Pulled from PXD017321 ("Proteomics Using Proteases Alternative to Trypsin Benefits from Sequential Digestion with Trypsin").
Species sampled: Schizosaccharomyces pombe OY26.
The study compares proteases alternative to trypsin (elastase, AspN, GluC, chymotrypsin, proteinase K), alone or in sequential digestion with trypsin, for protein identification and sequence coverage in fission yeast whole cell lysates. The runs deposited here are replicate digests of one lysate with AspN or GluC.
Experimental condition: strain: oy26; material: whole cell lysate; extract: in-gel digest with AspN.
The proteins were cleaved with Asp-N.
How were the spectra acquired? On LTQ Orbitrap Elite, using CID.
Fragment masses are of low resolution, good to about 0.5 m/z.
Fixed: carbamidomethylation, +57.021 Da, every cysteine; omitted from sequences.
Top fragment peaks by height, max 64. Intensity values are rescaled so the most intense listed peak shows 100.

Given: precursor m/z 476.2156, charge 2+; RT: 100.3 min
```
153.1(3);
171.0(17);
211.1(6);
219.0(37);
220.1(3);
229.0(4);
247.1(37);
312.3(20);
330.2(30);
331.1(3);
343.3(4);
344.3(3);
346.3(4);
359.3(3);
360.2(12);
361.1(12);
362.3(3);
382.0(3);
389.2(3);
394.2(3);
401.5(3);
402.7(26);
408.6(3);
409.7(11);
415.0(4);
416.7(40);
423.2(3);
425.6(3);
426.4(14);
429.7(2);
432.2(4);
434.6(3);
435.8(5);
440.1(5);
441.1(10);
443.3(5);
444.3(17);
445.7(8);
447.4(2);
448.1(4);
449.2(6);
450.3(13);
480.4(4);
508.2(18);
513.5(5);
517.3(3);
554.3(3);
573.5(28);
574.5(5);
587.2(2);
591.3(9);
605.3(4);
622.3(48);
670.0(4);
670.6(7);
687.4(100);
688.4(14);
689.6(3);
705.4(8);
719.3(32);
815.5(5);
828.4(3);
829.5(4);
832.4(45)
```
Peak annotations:
mz,ion
219.0,a2
229.0,b2-H2O
247.1,b2
330.2,y3
361.1,b3
362.3,b3 isotope
444.3,y4
508.2,b4
591.3,y5
605.3,b5-NH3
622.3,b5
705.4,y6
719.3,b6
832.4,b7
Ranked matches: {"DMNFNPLT": "very high"}
Molecular formula: C41H62N10O14S; Precursor error: -0.1 ppm; Protein: Aconitate hydratase, mitochondrial (SPAC24C9.06c, O13966); Protein positions: 511-518; Order not shown by the fragments: D1-M2